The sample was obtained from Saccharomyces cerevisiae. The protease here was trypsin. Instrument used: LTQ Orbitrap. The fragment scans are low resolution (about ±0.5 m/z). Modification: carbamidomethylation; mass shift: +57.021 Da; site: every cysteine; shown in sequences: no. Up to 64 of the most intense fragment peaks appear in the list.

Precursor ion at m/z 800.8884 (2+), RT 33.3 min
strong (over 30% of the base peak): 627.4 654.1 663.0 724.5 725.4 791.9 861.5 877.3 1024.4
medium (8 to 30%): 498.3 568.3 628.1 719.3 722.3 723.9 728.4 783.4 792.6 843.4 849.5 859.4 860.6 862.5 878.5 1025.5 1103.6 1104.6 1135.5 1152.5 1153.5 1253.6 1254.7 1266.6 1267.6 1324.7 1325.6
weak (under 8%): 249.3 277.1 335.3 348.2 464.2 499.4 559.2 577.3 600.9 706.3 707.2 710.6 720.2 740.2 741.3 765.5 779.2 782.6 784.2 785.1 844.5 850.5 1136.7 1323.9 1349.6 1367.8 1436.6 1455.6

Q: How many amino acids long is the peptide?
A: Peptide length = 13 residues.

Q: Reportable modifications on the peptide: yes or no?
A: No, there is none to report.

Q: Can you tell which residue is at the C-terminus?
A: Lysine, symbol K.

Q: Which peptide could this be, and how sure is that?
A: YIATQYHPEYTSK (confidence 99%)

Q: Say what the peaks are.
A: 249.3 -> a2 | 277.1 -> b2 | 335.3 -> y3 | 348.2 -> b3 | 498.3 -> y4 | 499.4 -> y4 13C | 559.2 -> b5-H2O | 577.3 -> b5 | 627.4 -> y5 | 654.1 -> y11-H2O²⁺ | 663.0 -> y11²⁺ | 706.3 -> y6-H2O | 722.3 -> b6-H2O | 724.5 -> y6 | 725.4 -> y6 13C | 740.2 -> b6 | 791.9 -> parent-H2O²⁺ | 843.4 -> y7-H2O | 859.4 -> b7-H2O | 861.5 -> y7 | 862.5 -> y7 13C | 877.3 -> b7 | 878.5 -> b7 13C | 1024.4 -> y8 | 1025.5 -> y8 13C | 1103.6 -> b9 | 1104.6 -> b9 13C | 1135.5 -> y9-NH3 | 1152.5 -> y9 | 1153.5 -> y9 13C | 1253.6 -> y10 | 1254.7 -> y10 13C | 1266.6 -> b10 | 1267.6 -> b10 13C | 1324.7 -> y11 | 1325.6 -> y11 13C | 1349.6 -> b11-H2O | 1367.8 -> b11 | 1436.6 -> b12-H2O

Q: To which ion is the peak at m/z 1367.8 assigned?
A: m/z 1367.8 is labelled b11, which refers to the first 11 residues (YIATQYHPEYT), charge 1+.